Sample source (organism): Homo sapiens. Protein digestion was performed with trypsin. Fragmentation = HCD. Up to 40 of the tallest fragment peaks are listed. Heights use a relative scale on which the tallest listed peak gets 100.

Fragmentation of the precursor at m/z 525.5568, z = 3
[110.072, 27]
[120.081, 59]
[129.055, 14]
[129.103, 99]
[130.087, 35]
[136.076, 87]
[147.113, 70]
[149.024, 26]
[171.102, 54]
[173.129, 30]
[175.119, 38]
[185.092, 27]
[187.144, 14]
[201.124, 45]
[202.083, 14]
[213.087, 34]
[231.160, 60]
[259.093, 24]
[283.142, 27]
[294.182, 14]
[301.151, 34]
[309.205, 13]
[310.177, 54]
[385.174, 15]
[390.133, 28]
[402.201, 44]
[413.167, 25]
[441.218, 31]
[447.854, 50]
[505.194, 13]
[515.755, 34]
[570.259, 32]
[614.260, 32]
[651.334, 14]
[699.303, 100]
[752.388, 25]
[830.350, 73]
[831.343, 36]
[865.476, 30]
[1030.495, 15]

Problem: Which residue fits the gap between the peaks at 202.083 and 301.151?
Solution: The separation is 99.068, consistent with valine (V) at residue mass 99.068.

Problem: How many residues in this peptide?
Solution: Peptide length = 13 residues.

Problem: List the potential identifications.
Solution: NSVTPDMMEEMYK
Est. probability: 99%

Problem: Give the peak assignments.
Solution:
- y5+, 699.303
- y1-H2O+, 129.103
- Imm-Y, 136.076
- y6+, 830.350
- y1+, 147.113
- y2+, 310.177
- int. VT, 201.124
- b4+, 402.201
- y1-NH3+, 130.087
- b3+, 301.151
- int. PD, 213.087
- y4+, 570.259
- y3+, 441.218
- int. VT-CO, 173.129
- int. MEE, 390.133
- b3-H2O+, 283.142
- int. PD-CO, 185.092
- int. EE, 259.093
- b4-NH3+, 385.174
- b2+, 202.083

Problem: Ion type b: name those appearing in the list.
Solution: b2, b3 and b4.

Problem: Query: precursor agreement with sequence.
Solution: The calculated m/z comes out at 525.5560, for an error of +1.5 ppm.